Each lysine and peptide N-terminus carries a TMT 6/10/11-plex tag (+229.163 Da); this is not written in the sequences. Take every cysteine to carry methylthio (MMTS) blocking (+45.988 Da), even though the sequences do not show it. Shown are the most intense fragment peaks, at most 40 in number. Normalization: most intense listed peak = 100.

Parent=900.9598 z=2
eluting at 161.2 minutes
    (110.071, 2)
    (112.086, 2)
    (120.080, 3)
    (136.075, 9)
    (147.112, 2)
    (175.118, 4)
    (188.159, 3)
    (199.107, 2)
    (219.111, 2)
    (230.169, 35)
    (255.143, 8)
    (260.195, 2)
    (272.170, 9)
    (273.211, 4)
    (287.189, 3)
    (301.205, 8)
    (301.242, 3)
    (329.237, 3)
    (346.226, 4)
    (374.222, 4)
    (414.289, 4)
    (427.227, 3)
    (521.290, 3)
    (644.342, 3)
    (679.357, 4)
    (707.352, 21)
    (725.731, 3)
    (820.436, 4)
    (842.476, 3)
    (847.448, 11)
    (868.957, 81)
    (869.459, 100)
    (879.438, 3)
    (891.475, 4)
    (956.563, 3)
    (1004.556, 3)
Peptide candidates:
1. GSFGELALM[Oxidation]YNTPR - 0.99
PTMs: oxidation on M9 | Molecular formula: C77[13C]4H126N19[15N]O24S | Calculated monoisotopic mass: 1799.9079 Da | Precursor error: -1.6 ppm | Share of listed intensity explained: 82% | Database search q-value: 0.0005 | Order taken from the database: G4-E5, M9-T12
Assignments:
- 112.086: imm. R-NH3
- 120.080: imm. F
- 136.075: imm. Y
- 175.118: y_1+
- 230.169: cleaved tag
- 255.143: y_2-NH3+
- 272.170: y_2+
- 287.189: b_1+
- 346.226: a_2+
- 374.222: b_2+
- 521.290: b_3+
- 679.357: a_5+
- 707.352: b_5+
- 820.436: b_6+
- 868.957: parent-CH4SO++
- 869.459: parent-CH4SO++ M+1
- 891.475: b_7+
- 1004.556: b_8+

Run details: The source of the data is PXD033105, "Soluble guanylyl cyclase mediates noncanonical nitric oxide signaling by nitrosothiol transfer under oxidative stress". The study covers Mus musculus and Rattus norvegicus. Enzymatic digestion was performed using trypsin. Instrument of acquisition: Q Exactive HF.